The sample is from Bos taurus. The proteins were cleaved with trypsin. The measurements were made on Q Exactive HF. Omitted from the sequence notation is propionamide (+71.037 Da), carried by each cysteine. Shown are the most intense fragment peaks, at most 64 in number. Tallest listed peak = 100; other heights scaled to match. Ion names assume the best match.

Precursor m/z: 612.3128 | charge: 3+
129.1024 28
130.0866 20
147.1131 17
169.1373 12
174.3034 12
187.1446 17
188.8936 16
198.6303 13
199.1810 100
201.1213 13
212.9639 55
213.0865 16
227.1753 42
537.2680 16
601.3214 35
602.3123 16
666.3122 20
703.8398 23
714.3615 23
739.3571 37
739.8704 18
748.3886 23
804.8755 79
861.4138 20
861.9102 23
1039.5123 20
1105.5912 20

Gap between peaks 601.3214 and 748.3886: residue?
The gap equals 147.0672 and corresponds to phenylalanine (F), which has a residue mass of 147.0684.

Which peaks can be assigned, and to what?
147.1131 y(1), 601.3214 y(5), 748.3886 y(6), 1105.5912 y(10), 703.8398 y(13)++, 739.3571 y(14)++, 804.8755 y(15)++, 861.4138 y(16)++, 227.1753 b(2), 129.1024 y(1)-H2O, 130.0866 y(1)-NH3, 199.1810 a(2), 213.0865 internal-PD, 861.9102 y(16)++ iso1

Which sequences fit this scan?
ILMADADGATKFPDIEK
Confidence: 99%

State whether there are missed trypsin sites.
Number missed: 1, directly after K11.

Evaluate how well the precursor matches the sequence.
The error is -0.9 ppm relative to the theoretical m/z of 612.3134.